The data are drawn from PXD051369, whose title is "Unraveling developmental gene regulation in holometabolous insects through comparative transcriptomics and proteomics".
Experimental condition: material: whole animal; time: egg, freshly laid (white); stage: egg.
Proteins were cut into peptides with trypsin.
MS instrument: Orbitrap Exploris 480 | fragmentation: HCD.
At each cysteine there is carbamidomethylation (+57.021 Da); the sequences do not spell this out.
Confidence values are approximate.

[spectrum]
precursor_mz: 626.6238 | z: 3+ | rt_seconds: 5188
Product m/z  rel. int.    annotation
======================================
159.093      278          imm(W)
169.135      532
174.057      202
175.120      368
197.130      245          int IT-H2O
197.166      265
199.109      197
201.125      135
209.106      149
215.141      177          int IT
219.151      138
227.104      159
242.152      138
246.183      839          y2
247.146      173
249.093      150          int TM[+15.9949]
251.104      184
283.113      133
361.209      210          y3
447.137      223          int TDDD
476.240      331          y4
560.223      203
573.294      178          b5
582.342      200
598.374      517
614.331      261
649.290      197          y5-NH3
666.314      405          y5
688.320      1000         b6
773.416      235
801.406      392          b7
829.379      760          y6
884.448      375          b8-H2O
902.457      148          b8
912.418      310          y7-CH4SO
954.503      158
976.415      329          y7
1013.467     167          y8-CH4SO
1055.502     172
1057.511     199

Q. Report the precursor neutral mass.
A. The value is 1876.850 Da, the product of (m/z − 1.00728) and 3.

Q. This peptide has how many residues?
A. Its length is 15 residues.

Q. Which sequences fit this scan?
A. KITDDDLTM[+15.9949]YW[+3.9949]DDVK
ID confidence: very likely, 90%

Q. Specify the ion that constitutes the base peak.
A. The peak at m/z 688.320 belongs to b6, i.e. the first 6 residues (KITDDD), charge 1+.

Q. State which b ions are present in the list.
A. b5, b6, b7 and b8.

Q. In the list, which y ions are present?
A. y2, y3, y4, y5, y6 and y7.